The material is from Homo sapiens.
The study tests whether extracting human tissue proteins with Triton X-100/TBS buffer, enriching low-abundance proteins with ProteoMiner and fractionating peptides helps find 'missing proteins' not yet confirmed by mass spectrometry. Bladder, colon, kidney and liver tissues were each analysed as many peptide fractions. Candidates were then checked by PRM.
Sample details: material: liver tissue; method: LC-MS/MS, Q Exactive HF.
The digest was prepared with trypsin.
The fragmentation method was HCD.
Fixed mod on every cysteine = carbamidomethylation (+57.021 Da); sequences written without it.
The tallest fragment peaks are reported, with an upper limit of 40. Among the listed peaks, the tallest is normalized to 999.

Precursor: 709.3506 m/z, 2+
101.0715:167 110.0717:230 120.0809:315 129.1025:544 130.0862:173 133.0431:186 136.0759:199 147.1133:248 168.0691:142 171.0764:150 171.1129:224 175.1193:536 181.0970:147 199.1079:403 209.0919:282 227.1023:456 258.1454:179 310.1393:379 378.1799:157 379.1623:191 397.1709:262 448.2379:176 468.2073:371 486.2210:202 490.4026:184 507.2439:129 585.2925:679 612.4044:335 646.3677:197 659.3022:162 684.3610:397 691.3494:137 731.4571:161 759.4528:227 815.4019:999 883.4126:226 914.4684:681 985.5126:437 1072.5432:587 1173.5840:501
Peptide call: [Acetyl]-TTTSAVMVHCLR [almost certain, 99%]
Error: +0.9 ppm; Species: Homo sapiens; Residues whose order the peaks leave open: T1-T2, C10-L11
Assignments:
immonium H	110.0717
immonium C(cam)	133.0431
internal AV	171.1129
y(1)	175.1193
b(2)-18	227.1023
internal SAV	258.1454
y(3)	448.2379
b(5)-18	486.2210
y(4)	585.2925
y(5)	684.3610
y(6)	815.4019
y(7)	914.4684
y(8)	985.5126
y(9)	1072.5432
y(10)	1173.5840